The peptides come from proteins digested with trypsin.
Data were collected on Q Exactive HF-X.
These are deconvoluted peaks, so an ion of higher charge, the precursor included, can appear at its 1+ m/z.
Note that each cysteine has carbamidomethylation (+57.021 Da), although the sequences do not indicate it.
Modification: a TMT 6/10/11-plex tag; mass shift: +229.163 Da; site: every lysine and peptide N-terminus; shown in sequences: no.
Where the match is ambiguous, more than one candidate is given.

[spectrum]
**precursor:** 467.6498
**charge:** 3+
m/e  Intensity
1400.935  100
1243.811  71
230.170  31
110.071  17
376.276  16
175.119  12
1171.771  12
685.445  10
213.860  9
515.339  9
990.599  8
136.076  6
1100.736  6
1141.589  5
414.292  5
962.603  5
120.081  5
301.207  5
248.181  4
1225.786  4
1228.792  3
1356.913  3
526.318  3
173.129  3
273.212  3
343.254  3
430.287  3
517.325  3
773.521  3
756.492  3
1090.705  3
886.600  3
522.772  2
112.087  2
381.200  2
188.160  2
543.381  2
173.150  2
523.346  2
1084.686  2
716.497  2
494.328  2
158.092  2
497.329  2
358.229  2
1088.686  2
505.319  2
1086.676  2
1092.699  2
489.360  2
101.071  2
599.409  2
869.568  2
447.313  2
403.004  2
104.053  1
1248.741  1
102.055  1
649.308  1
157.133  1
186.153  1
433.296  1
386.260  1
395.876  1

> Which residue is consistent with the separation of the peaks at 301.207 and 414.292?
A difference of 113.085 is observed; it matches leucine or isoleucine (L/I), residue mass 113.084.

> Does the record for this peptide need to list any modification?
None to report.

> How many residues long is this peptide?
9 amino acid residues.

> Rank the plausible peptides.
ALTLGLAKR
Confidence: firm

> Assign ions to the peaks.
y1 +R (175.119); y4 +LAK (716.497); y5 +G (773.521); y6 +L (886.600); y7++ +T (494.328); y8 +L (1100.736); b1 +A (301.207); b2 +L (414.292); b3 +T (515.339); b5 +LG (685.445); b7 +LA (869.568); y1-NH3 (158.092); y5-NH3 (756.492); b3-H2O (497.329); a1 (273.212); parent (1400.935); immonium R-NH3 (112.087); cleaved tag (230.170)

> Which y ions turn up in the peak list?
y1, y4, y5, y6, y7 and y8.

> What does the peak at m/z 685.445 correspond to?
What appears at m/z 685.445 is b5, namely the first 5 residues (ALTLG), charge 1+.

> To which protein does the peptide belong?
Protein PAXX (PAXX, Q9BUH6), residues 123 to 131.